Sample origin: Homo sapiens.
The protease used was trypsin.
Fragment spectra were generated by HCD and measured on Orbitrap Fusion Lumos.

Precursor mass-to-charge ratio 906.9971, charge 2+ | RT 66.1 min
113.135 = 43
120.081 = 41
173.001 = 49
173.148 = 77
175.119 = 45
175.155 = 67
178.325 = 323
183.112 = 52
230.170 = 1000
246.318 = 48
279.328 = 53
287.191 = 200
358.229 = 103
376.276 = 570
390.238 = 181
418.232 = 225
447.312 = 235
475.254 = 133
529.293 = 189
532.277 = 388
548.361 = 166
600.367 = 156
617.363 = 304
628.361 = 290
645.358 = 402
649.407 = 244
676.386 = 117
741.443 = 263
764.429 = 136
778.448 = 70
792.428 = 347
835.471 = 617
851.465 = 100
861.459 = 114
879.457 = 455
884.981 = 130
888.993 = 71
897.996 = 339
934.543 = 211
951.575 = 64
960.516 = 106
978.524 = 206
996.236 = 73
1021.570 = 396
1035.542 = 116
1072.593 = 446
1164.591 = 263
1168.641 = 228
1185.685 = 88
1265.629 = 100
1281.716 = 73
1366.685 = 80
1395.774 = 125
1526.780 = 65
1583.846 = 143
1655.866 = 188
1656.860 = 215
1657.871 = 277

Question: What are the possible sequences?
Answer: (+229.16)-GMGGLFSVGETTAK(+229.16) - confident

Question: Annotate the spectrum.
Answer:
intact tag	230.170
y6	835.471
y1	376.276
b7	879.457
b5	645.358
y8	1021.570
b4	532.277
b6	792.428
precursor-18^2	897.996
a5	617.363
b10	1164.591
y4	649.407
y2	447.312
y9	1168.641
b2	418.232
y7	934.543
b8	978.524
b1	287.191
a2	390.238
y3	548.361
a6	764.429
b3	475.254
y12	1395.774
b9	1035.542
b8-18	960.516
a7	851.465
b11	1265.629
b12	1366.685
y10	1281.716
y5	778.448
imm. F	120.081

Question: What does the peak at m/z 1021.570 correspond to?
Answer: The m/z 1021.570 peak is y8, meaning the last 8 residues (SVGETTAK), charge 1+.

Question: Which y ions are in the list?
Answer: y1, y2, y3, y4, y5, y6, y7, y8, y9, y10 and y12.

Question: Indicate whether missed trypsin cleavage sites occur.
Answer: Count: 0.

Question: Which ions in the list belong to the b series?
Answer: b1, b2, b3, b4, b5, b6, b7, b8, b9, b10, b11 and b12.